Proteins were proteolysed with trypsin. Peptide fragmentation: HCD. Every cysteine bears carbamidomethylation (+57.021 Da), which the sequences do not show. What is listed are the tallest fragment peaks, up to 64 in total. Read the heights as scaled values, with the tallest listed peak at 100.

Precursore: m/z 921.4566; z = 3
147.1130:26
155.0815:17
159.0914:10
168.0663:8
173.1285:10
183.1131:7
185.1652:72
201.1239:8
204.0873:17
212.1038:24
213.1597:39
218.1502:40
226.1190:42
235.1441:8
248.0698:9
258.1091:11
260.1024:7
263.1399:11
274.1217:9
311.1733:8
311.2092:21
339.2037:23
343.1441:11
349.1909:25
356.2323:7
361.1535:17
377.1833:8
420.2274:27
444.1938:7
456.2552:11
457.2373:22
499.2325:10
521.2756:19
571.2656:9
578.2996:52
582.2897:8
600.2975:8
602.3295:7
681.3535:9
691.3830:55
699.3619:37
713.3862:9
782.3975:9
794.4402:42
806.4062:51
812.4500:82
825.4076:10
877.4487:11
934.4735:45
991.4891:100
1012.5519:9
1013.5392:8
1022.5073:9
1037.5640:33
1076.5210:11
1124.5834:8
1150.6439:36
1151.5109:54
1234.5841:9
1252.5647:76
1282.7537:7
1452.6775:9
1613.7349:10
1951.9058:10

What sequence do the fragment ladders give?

The precursor ion (m/z 921.4566, charge 3+) has a neutral mass of 2761.348 Da.

y series, read from the C-terminus, beginning at water plus a proton (19.018):
y1 147.1130: +128.0952 = K
y2 218.1502: +71.0372 = A
y3 349.1909: +131.0407 = M
y4 420.2274: +71.0365 = A
y5 521.2756: +101.0482 = T
y6 578.2996: +57.0240 = G
y7 691.3830: +113.0834 = L/I
y8 806.4062: +115.0232 = D
y9 877.4487: +71.0425 = A
y10 934.4735: +57.0248 = G
y11 991.4891: +57.0156 = G
y12 1151.5109: +160.0218 = C(+57.02)
y13 1252.5647: +101.0538 = T
y15 1452.6775: +200.1128 = a gap that fits L/I + S, or T + V (order open)
From the final y ion to the whole peptide (MH+): 1309.68 = unidentified residues

Starting from a proton (1.007), the b series reads from the N-terminus:
b2 213.1597: +212.1524 = a gap that fits L/I + V (order open)
b4 457.2373: +244.0776 = a gap that fits D + E, or M(+15.99) + P (order open)
b5 571.2656: +114.0283 = N
b6 699.3619: +128.0963 = K
b7 812.4500: +113.0881 = L/I
b(n) 1037.5640: +225.1140 = a gap that fits P + Q (order open)
b(n) 1150.6439: +113.0799 = L/I

Between the cleavages of b 1150.6439 and y 1452.6775, by the precursor mass: 160.04 = C(+57.02)

Together the steps give <212.1524><244.0776>NKL<225.1140>LC<200.1128>TCGGADLGTAMAK, with each open stretch written as its mass. L is written for L/I.

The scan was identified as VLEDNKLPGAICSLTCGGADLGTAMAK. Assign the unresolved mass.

212.1524 Da is VL, whose residues add up to 212.152.
244.0776 Da is ED, whose residues add up to 244.070.
225.1140 Da is PGA, whose residues add up to 225.111.
200.1128 Da is SL, whose residues add up to 200.116.
Peptide mass: 2761.345 Da (calculated).

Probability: 99%
Peaks accounted for:
147.1130  y1
155.0815  internal-PG
185.1652  a2
201.1239  y2-NH3
213.1597  b2
218.1502  y2
226.1190  internal-PGA
248.0698  internal-CS
274.1217  internal-IC
339.2037  internal-LPGA
343.1441  internal-ICS-H2O
349.1909  y3
356.2323  internal-NKL
361.1535  internal-ICS
420.2274  y4
457.2373  b4
499.2325  internal-PGAIC
521.2756  y5
571.2656  b5
578.2996  y6
681.3535  b6-H2O
691.3830  y7
699.3619  b6
794.4402  b7-H2O
806.4062  y8
812.4500  b7
877.4487  y9
934.4735  y10
991.4891  y11
1037.5640  b10
1150.6439  b11
1151.5109  y12
1252.5647  y13
1452.6775  y15